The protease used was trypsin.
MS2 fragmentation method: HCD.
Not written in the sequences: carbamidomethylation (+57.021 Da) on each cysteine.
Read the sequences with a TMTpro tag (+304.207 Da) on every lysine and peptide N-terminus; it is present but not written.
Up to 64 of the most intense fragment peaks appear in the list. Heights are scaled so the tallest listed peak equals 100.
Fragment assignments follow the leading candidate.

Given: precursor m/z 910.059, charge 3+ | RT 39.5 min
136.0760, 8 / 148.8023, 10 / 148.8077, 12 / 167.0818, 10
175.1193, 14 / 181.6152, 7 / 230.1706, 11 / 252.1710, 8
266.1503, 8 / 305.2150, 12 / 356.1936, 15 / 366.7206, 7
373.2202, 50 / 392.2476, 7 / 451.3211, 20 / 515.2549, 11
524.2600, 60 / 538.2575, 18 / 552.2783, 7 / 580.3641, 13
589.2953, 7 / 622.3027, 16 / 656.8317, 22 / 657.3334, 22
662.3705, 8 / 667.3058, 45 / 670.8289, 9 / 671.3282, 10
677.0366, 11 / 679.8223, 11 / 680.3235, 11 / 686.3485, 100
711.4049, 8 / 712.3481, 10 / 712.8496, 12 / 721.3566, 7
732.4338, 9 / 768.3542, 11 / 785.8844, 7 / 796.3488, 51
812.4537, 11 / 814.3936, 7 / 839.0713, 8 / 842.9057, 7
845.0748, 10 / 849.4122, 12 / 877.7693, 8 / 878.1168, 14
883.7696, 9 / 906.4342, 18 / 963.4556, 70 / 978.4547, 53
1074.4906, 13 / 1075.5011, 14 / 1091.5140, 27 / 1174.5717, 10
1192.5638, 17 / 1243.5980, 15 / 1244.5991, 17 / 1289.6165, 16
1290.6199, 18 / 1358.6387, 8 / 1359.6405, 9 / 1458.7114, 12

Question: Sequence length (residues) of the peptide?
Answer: Residue count: 21.

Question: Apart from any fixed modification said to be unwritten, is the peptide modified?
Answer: The answer is yes: phosphorylation on S6 and phosphorylation on S9.

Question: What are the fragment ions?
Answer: 175.1193 y1 +R, 373.2202 y3 +PT, 589.2953 y5 +SE, 686.3485 y6 +P, 849.4122 y7 +Y, 906.4342 y8 +G, 963.4556 y9 +G, 1091.5140 y10 +Q, 1192.5638 y11 +T, 1289.6165 y12 +P, 392.2476 b1 +S, 552.2783 b2 +C, 667.3058 b3 +D, 796.3488 b4 +E, 356.1936 y3-NH3, 1074.4906 y10-NH3, 1358.6387 y13-H3PO4, 679.8223 y13-H3PO4++, 978.4547 b6-H3PO4, 1075.5011 b7-H3PO4, 1174.5717 b8-H3PO4, 768.3542 a4, 136.0760 imm. Y, 305.2150 cleaved tag, 680.3235 y13-H3PO4++ isotope, 1290.6199 y12 isotope, 1359.6405 y13-H3PO4 isotope

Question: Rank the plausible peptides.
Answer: SCDELS[Phospho]PVS[Phospho]PTQGGYPSEPTR
Est. probability: 99%

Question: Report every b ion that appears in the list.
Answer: b1, b2, b3 and b4.